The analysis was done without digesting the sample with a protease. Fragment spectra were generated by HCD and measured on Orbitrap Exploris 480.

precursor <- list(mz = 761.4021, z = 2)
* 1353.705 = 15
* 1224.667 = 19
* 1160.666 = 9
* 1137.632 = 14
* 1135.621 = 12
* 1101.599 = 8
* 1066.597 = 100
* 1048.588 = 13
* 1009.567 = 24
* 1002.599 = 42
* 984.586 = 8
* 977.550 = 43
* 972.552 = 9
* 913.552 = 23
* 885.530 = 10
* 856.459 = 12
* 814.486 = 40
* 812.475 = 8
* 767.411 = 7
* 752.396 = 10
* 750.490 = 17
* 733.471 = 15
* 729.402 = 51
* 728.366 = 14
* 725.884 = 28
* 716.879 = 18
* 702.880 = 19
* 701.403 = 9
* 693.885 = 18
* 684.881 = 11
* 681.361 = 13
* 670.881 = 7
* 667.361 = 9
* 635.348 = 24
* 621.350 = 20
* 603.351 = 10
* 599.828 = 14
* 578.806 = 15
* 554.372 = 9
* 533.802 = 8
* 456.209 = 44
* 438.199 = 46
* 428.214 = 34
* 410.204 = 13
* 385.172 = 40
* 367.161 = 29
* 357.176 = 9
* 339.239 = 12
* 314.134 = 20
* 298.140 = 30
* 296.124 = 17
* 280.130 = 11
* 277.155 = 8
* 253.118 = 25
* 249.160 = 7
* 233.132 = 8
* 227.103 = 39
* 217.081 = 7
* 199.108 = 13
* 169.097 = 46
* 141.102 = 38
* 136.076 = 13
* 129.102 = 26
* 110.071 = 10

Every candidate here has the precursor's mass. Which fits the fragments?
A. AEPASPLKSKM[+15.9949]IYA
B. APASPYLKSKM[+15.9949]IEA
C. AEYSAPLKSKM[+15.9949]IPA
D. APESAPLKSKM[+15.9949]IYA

The answer is APESAPLKSKM[+15.9949]IYA, option D.

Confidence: 99%
Annotated peaks:
* 253.118 = y2+
* 728.366 = y6+
* 856.459 = y7+
* 1066.597 = y9+
* 533.802 = y9++
* 1137.632 = y10+
* 1224.667 = y11+
* 1353.705 = y12+
* 725.884 = y13++
* 169.097 = b2+
* 298.140 = b3+
* 385.172 = b4+
* 456.209 = b5+
* 1009.567 = b10+
* 578.806 = b11++
* 635.348 = b12++
* 716.879 = b13++
* 1002.599 = y9-CH4SO+
* 1048.588 = y9-H2O+
* 1160.666 = y11-CH4SO+
* 693.885 = y13-CH4SO++
* 280.130 = b3-H2O+
* 367.161 = b4-H2O+
* 438.199 = b5-H2O+
* 141.102 = a2+
* 357.176 = a4+
* 428.214 = a5+
* 729.402 = parent-CH4SO++
* 752.396 = parent-H2O++
* 199.108 = internal PE-CO
* 217.081 = internal ES
* 227.103 = internal PE
* 249.160 = internal IY-CO
* 277.155 = internal IY
* 296.124 = internal PES-H2O
* 314.134 = internal PES
* 339.239 = internal PLK
* 701.403 = internal PLKSKM[+15.9949]
* 136.076 = imm. Y